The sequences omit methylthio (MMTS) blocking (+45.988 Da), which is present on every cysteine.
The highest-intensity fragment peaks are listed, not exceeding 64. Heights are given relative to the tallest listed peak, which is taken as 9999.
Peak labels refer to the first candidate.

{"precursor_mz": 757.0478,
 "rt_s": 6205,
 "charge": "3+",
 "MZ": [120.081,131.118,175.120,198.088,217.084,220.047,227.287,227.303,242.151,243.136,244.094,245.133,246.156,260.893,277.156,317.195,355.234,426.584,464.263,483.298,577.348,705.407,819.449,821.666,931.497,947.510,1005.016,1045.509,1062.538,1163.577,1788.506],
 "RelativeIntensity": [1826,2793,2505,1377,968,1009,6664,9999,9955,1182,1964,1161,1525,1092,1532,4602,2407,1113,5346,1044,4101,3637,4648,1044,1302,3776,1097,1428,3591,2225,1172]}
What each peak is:
y1: 175.12
y2: 246.16
y3: 317.20
y4: 464.26
y5: 577.35
y6: 705.41
y7: 819.45
y8: 947.51
y9: 1062.54
y10: 1163.58
b2: 242.15
b3: 355.23
y9-NH3: 1045.51
internal-TD: 217.08
internal-LE: 243.14
internal-EN: 244.09
internal-ML: 245.13
internal-LY: 277.16
Imm-F: 120.08
First choice: LQLYMLENTTDQNQLFAAR (almost certain, 99%)
Precursor error: +0.3 ppm
Explained intensity: 66%
Order not shown by the fragments: L1-Q2, Y4-T9

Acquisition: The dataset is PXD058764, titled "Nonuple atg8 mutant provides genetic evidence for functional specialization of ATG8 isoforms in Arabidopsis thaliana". Derived from Arabidopsis thaliana. Sample conditions: strain: Col-0; material: seedlings, 7-day-old; extract: streptavidin pull-down of biotinylated proteins, on-bead trypsin digest. The digesting enzyme was trypsin. Run on Orbitrap Exploris 480, fragmented with HCD.